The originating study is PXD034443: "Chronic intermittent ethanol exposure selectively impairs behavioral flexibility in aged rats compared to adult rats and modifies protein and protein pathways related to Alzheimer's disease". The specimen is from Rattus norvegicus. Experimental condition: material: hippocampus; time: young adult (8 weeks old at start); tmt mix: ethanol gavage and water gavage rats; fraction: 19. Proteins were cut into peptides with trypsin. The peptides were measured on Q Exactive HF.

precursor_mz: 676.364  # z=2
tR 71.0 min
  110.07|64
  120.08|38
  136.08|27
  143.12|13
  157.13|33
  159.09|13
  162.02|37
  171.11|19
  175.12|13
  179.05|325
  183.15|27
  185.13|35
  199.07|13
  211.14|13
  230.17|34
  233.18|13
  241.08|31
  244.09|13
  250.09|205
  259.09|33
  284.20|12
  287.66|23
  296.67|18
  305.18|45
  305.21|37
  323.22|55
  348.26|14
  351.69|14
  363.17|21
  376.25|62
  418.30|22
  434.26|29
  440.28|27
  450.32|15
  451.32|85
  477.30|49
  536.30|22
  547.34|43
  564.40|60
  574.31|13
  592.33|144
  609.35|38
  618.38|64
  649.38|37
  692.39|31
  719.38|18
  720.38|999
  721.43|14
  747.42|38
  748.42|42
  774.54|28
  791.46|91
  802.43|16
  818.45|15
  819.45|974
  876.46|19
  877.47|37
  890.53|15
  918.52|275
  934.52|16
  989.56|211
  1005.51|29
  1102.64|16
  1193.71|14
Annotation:
720.38: b4
819.45: b5
179.05: y1
918.52: b6
989.56: b7
250.09: y2
592.33: b3
791.46: a5
376.25: b1
477.30: b2
305.21: intact tag
185.13: internal AL
157.13: internal AL-28
692.39: a4
363.17: y3
171.11: internal VA
802.43: b5-17
1102.64: b8
890.53: a6
348.26: a1
244.09: internal DQ
143.12: internal VA-28
574.31: b3-18
284.20: internal VAL
Interpretation: (tmtpro)-ATDQVVALAC(cam) (99%)
Formula: C51[13C]7H99N13[15N]2O19S
Theoretical neutral mass: 1350.7138 Da
Explained intensity: 75%
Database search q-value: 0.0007
Observed mass: 1350.713 Da
Peptide ends: one end was not made by the enzyme